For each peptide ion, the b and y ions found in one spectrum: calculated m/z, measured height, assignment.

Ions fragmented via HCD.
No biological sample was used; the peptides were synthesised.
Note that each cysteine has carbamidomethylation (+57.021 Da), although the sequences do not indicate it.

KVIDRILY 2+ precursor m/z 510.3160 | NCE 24
228.171 11 b2
419.779 44 b7^2
679.377 11 y5
792.461 100 y6
891.530 67 y7

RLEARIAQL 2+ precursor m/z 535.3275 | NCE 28
132.102 18 y1
260.160 16 y2
270.192 8 b2
313.690 22 b5^2
331.198 4 y3
370.232 9 b6^2
399.235 74 b3
405.751 24 b7^2
469.780 59 b8^2
470.272 100 b4
671.420 72 y6
800.462 29 y7
913.547 38 y8

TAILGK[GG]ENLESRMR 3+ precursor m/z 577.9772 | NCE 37
173.092 37 b2
175.119 21 y1
286.176 14 b3
306.159 3 y2
453.235 9 y7^2
517.756 8 y8^2
549.293 12 y4
638.825 15 y9^2
667.336 100 y10^2
723.878 97 y11^2
780.420 53 y12^2
815.938 6 y13^2
905.462 5 y7

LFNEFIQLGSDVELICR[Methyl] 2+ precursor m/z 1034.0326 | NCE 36
189.135 21 y1
261.160 22 b2
349.165 9 y2
375.203 7 b3
504.245 7 b4
575.333 8 y4
704.376 6 y5
803.444 34 y6
1005.503 10 y8
1062.525 100 y9
1175.609 48 y10
1303.667 36 y11
1416.752 25 y12

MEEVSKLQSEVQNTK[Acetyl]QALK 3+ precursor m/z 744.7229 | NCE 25
147.113 26 y1
260.197 10 y2
261.090 69 b2
331.234 15 y3
390.133 35 b3
422.748 3 y7^2
459.293 11 y4
473.239 8 b8^2
486.777 16 y8^2
489.201 16 b4
516.755 3 b9^2
536.311 9 y9^2
576.233 3 b5
581.276 28 b10^2
629.398 24 y5
630.811 19 b11^2
694.840 13 b12^2
704.328 3 b6
730.446 29 y6
751.861 5 b13^2
802.385 8 b14^2
817.412 7 b7
828.968 9 y14^2
844.489 67 y7
872.484 41 y15^2
922.018 31 y16^2
945.471 18 b8
951.467 4 b16^2
972.547 62 y8
986.539 100 y17^2
1032.503 3 b9
1043.528 3 b18^2
1051.060 32 y18^2
1071.616 18 y9
1161.546 27 b10
1260.614 16 b11
1287.690 11 y11
1388.673 3 b12

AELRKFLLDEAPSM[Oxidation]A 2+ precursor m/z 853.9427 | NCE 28
237.090 14 y2
324.122 7 y3
421.175 100 y4
492.212 14 y5
598.367 2 b5
621.255 5 y6
643.859 7 b11^2
692.385 7 b12^2
735.901 7 b13^2
745.436 5 b6
753.903 12 y13^2
809.419 12 b14^2
818.424 5 y14^2
858.520 7 b7
971.604 12 b8
1086.631 19 b9
1215.673 16 b10
1286.710 63 b11
1470.795 2 b13

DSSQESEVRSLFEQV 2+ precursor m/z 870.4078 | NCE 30
118.086 15 y1
203.066 43 b2
246.145 100 y2
290.098 4 b3
375.187 30 y3
418.157 27 b4
489.274 4 y8^2
522.256 20 y4
547.199 45 b5
553.241 11 b10^2
609.784 5 b11^2
634.231 8 b6
747.839 16 b13^2
763.274 9 b7
878.473 91 y7
977.541 59 y8
1018.444 35 b9
1105.476 22 b10
1106.584 29 y9
1193.616 94 y10
1218.560 85 b11
1322.659 48 y11
1365.628 54 b12
1494.671 31 b13

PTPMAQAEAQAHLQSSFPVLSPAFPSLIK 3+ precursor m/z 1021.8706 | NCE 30
147.113 5 y1
199.108 32 b2
260.197 12 y2
296.160 3 b3
427.201 5 b4
498.238 10 b5
557.366 80 y5
617.288 4 b12^2
626.297 8 b6
634.884 14 y12^2
673.830 9 b13^2
697.334 4 b7
704.434 17 y6
737.859 3 b14^2
775.471 4 y7
872.524 80 y8
897.413 8 b9
898.425 19 b17^2
959.556 57 y9
984.551 5 y18^2
996.486 3 b19^2
1072.640 40 y10
1096.544 5 b21^2
1171.708 10 y11
1219.658 14 y23^2
1268.761 100 y12
1283.687 7 y24^2
1319.205 11 y25^2
1384.726 5 y26^2
1415.830 10 y13
1433.252 12 y27^2
1502.862 8 y14
1589.894 10 y15
1717.952 5 y16

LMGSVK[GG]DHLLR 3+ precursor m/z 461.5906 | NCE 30
175.119 14 y1
245.132 6 b2
269.677 1 y4^2
288.203 11 y2
401.287 10 y3
448.259 17 y6^2
497.793 21 y7^2
538.346 20 y4
541.309 28 y8^2
569.820 100 y9^2
635.340 42 y10^2
653.373 27 y5
895.511 18 y6
982.477 1 b8
994.579 3 y7
1081.611 1 y8
1138.633 2 y9

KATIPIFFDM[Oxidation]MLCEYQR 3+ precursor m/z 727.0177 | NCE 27
175.119 15 y1
200.139 2 b2
301.187 2 b3
303.178 8 y2
378.161 14 y5^2
414.271 38 b4
434.703 11 y6^2
466.241 19 y3
500.223 2 y7^2
511.324 2 b5
517.289 3 b9^2
573.741 8 y8^2
590.807 21 b10^2
595.283 27 y4
624.408 22 b6
631.254 2 y9^2
656.327 9 b11^2
704.788 7 y10^2
755.314 100 y5
771.476 23 b7
778.323 2 y11^2
868.398 46 y6
883.391 23 y13^2
918.545 7 b8
939.933 2 y14^2
999.439 21 y7
1033.572 17 b9
1146.474 6 y8
1180.607 15 b10
1261.501 8 y9
1311.648 14 b11
1408.569 2 y10
1424.732 3 b12

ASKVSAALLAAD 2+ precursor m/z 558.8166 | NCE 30
134.045 16 y1
159.076 3 b2
205.082 52 y2
276.119 16 y3
287.171 4 b3
364.719 21 b8^2
386.240 7 b4
389.203 6 y4
421.261 53 b9^2
456.779 16 b10^2
473.272 4 b5
502.287 3 y5
544.309 7 b6
615.346 20 b7
728.430 100 b8
731.393 6 y8
841.514 37 b9
912.551 21 b10

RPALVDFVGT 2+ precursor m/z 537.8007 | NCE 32
120.066 16 y1
177.087 21 y2
254.161 2 b2
276.155 1 y3
326.692 6 b6^2
400.227 7 b7^2
438.282 6 b4
449.761 2 b8^2
478.272 2 b9^2
537.351 6 b5
652.378 74 b6
799.446 100 b7
898.515 54 b8
955.536 15 b9

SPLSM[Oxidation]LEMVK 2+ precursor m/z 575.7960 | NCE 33
147.113 37 y1
185.092 74 b2
246.181 18 y2
298.176 24 b3
377.222 21 y3
385.208 8 b4
427.212 5 y7^2
483.754 5 y8^2
506.264 16 y4
532.280 74 y9^2
619.348 20 y5
645.328 4 b6
766.384 22 y6
853.416 100 y7
905.411 6 b8
966.500 52 y8
1004.479 2 b9
1063.553 2 y9